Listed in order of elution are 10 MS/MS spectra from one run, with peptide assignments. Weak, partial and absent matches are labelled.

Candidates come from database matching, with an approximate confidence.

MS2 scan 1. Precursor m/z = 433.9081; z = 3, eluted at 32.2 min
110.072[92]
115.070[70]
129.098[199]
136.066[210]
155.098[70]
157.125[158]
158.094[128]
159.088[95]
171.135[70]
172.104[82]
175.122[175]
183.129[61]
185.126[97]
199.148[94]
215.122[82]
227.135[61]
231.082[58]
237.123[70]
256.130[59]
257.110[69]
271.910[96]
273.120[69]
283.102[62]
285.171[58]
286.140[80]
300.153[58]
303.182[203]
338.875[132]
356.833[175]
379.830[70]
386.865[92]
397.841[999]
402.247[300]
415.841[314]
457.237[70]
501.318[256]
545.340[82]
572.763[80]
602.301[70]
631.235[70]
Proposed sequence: ALDAQGSGVVVAGR (prob. 90%)
Modifications: none
Monoisotopic mass: 1298.6943 Da
Precursor error: +6.3 ppm
Share of listed intensity explained: 25%
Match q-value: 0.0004
Species: Corynebacterium glutamicum
Stretches of unproven order: A1-L2, A4-V9, A12-G13
Explained peaks: 158.094 -> y1-17, 175.122 -> y1, 185.126 -> b2, 273.120 -> internal QGS, 285.171 -> y3-18, 300.153 -> b3, 303.182 -> y3, 402.247 -> y4, 501.318 -> y5

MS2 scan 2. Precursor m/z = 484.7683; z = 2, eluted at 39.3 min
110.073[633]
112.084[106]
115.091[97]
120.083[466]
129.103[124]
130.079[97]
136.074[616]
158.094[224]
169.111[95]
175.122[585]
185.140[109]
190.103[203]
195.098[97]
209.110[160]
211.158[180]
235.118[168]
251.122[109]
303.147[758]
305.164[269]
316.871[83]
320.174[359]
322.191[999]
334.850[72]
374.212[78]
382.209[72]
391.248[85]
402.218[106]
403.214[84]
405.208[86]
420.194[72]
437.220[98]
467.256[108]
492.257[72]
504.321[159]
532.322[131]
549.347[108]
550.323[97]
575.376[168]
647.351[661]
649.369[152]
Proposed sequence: YRVIDFR (prob. 98%)
Modifications: none
Monoisotopic mass: 967.5240 Da
Precursor error: -2.0 ppm
Share of listed intensity explained: 62%
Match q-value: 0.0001
Species: Corynebacterium glutamicum
Stretches of unproven order: Y1-R2, V3-I4
Explained peaks: 120.083 -> F immonium, 136.074 -> Y immonium, 158.094 -> y1-17, 175.122 -> y1, 303.147 -> b2-17, 305.164 -> y2-17, 320.174 -> b2, 322.191 -> y2, 391.248 -> a3, 402.218 -> b3-17, 420.194 -> y3-17, 437.220 -> y3, 532.322 -> b4, 647.351 -> b5, 649.369 -> y5

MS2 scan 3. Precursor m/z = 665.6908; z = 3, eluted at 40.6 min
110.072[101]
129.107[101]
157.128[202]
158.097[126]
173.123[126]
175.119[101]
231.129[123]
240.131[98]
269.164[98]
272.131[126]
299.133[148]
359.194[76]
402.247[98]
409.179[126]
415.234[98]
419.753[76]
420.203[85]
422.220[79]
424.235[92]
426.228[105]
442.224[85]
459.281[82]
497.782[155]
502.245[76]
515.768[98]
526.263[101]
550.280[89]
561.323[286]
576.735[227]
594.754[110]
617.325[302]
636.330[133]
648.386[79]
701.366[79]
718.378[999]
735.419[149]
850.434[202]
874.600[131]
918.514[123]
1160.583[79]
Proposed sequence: LAEKHGVDLNTVTGTGIGGR (prob. 90%)
Modifications: none
Monoisotopic mass: 1994.0545 Da
Precursor error: -2.0 ppm
Share of listed intensity explained: 47%
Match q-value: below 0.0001
Species: Corynebacterium glutamicum
Stretches of unproven order: L1-V7, L9-N10, T11-V12, G14-G16, I17-G19
Explained peaks: 110.072 -> H immonium, 175.119 -> y1, 272.131 -> y3-17, 359.194 -> internal TVTG, 402.247 -> y4, 561.323 -> b5-18, 617.325 -> y7, 701.366 -> y8-17, 718.378 -> y8, 735.419 -> b7, 850.434 -> b8, 918.514 -> y10, 1160.583 -> b11-18

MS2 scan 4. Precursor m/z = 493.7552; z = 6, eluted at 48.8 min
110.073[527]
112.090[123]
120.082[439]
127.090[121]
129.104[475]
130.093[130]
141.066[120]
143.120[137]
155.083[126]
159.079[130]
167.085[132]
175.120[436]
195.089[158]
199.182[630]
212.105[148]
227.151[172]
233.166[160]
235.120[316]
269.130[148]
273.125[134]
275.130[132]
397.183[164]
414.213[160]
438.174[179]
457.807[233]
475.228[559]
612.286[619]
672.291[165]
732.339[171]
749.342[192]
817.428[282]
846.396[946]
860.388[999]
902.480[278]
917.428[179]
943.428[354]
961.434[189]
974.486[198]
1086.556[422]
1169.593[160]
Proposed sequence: LLGAERPSFDTIVASGPNSAKPHHGAGDR (prob. 90%)
Modifications: none
Monoisotopic mass: 2956.4904 Da
Precursor error: -1.0 ppm
Share of listed intensity explained: 54%
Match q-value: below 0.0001
Species: Corynebacterium glutamicum
Stretches of unproven order: L1-D10, T11-A20, G25-D28
Explained peaks: 110.073 -> H immonium, 120.082 -> F immonium, 155.083 -> internal GP, 175.120 -> y1, 195.089 -> internal HG, 199.182 -> a2, 212.105 -> internal PN, 235.120 -> internal PH, 273.125 -> y2-17, 414.213 -> internal GAER, 475.228 -> y5, 612.286 -> y6, 749.342 -> y7, 846.396 -> y8, 974.486 -> y9, 1086.556 -> b10, 1169.593 -> b11-18

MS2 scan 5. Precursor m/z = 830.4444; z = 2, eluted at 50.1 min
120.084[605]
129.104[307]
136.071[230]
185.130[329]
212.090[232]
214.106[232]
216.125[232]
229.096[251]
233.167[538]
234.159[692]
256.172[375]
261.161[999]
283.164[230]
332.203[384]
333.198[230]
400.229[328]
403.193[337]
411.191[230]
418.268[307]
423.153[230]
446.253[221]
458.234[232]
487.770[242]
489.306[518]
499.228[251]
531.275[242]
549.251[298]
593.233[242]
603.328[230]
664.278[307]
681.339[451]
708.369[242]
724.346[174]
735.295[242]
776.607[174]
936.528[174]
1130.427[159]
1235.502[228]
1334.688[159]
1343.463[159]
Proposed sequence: FIAAAGGNGGLGNAALASK (prob. 60%)
Explained peaks: 129.104 -> y1-18, 233.167 -> a2, 261.161 -> b2, 332.203 -> b3, 418.268 -> y4, 489.306 -> y5

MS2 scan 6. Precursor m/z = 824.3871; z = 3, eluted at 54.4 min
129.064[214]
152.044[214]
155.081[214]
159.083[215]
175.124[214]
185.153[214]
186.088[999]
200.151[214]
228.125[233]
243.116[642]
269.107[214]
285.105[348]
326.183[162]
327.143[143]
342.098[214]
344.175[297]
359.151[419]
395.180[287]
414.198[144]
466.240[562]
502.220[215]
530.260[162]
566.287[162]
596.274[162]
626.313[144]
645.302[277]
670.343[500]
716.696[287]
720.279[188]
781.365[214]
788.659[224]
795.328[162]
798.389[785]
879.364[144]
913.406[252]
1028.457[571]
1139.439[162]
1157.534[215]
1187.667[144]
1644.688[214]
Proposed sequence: GQISTGGQVLAESSQDDQGFYQR (prob. 90%)
Modifications: none
Monoisotopic mass: 2470.1361 Da
Precursor error: +1.4 ppm
Share of listed intensity explained: 36%
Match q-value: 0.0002
Species: Corynebacterium glutamicum
Stretches of unproven order: G1-Q2, I3-Q15, G19-F20, Y21-R23
Explained peaks: 186.088 -> b2, 466.240 -> y3, 596.274 -> y4-17, 670.343 -> y5, 781.365 -> y6-17, 798.389 -> y6, 913.406 -> y7, 1028.457 -> y8

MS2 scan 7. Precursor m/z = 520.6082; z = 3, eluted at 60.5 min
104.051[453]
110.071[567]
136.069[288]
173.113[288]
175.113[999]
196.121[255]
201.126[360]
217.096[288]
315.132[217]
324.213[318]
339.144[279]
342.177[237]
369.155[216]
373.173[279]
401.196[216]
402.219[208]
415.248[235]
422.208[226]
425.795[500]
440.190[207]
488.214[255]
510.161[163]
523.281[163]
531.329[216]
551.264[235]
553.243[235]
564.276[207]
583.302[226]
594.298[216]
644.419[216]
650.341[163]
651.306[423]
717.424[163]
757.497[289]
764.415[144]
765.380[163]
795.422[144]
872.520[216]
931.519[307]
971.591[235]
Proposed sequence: MAEQEVDLLDLKR (prob. 90%)
Modifications: none
Monoisotopic mass: 1558.8025 Da
Precursor error: +0.2 ppm
Share of listed intensity explained: 15%
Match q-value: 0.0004
Species: Corynebacterium glutamicum
Stretches of unproven order: M1-E5, D10-R13
Explained peaks: 104.051 -> M immonium, 531.329 -> y4, 644.419 -> y5, 757.497 -> y6, 872.520 -> y7, 971.591 -> y8

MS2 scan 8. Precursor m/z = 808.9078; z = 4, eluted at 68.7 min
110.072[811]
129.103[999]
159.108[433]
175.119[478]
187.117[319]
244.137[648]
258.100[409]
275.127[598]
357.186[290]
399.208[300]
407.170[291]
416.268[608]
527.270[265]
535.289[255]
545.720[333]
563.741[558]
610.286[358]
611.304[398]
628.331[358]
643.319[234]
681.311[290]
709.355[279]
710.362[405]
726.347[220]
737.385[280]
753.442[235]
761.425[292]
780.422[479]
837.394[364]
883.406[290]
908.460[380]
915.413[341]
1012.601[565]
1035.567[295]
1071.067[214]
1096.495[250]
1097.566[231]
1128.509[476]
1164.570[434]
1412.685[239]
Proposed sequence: HHATYVAGANAALEALEKAREEGTNPDQIR (prob. 60%)
Explained peaks: 110.072 -> H immonium, 175.119 -> y1, 275.127 -> b2, 416.268 -> y3, 610.286 -> b5, 611.304 -> y5-17, 628.331 -> y5, 709.355 -> b6, 837.394 -> b8, 908.460 -> b9, 1097.566 -> y20-17^2, 1164.570 -> b12

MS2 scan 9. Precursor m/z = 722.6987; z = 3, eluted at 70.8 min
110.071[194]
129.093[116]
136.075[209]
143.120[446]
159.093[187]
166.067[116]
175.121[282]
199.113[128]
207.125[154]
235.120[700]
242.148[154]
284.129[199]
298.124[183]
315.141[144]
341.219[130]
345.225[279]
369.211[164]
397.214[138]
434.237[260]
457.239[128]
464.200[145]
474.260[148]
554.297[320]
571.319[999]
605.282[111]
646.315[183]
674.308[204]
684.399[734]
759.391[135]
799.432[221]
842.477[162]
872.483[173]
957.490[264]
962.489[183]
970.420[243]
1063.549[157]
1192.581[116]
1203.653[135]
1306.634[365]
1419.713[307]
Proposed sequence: GLINDPHLNETYDIPEGLR (prob. 99%)
Modifications: none
Monoisotopic mass: 2165.0753 Da
Precursor error: -0.5 ppm
Share of listed intensity explained: 66%
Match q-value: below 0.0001
Species: Corynebacterium glutamicum
Stretches of unproven order: G1-H7, G17-L18
Explained peaks: 110.071 -> H immonium, 136.075 -> Y immonium, 143.120 -> a2, 175.121 -> y1, 207.125 -> internal PH-28, 235.120 -> internal PH, 341.219 -> internal LIN, 345.225 -> y3, 457.239 -> y4-17, 474.260 -> y4, 554.297 -> y5-17, 571.319 -> y5, 684.399 -> y6, 799.432 -> y7, 957.490 -> b9-17, 962.489 -> y8, 1063.549 -> y9, 1192.581 -> y10, 1306.634 -> y11, 1419.713 -> y12

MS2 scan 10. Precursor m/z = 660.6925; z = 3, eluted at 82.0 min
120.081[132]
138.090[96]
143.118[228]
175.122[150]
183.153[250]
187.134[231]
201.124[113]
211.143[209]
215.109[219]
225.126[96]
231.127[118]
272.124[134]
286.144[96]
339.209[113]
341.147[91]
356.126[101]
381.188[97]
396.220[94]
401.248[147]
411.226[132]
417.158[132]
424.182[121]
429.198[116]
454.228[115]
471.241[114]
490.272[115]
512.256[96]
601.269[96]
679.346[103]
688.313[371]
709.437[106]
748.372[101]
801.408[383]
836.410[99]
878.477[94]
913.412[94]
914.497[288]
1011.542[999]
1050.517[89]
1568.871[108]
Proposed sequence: LGIDSVDVGIPLLSMHSAR (prob. 90%)
Modifications: none
Monoisotopic mass: 1979.0510 Da
Precursor error: +2.4 ppm
Share of listed intensity explained: 40%
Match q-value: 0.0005
Species: Corynebacterium glutamicum
Stretches of unproven order: L1-I10, S14-A18
Explained peaks: 143.118 -> a2, 175.122 -> y1, 272.124 -> internal DVG, 286.144 -> internal GID, 688.313 -> y6, 801.408 -> y7, 914.497 -> y8, 1011.542 -> y9

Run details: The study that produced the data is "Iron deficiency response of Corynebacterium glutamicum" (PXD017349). This one is from Corynebacterium glutamicum ATCC 13032. The sample: strain: ATCC 13032; genotype: wild type; material: cells; medium: glucose minimal medium; time: late exponential phase; treatment: regular iron; dose: 36 µM iron. The digest was prepared with trypsin. Spectra were acquired on TripleTOF 6600.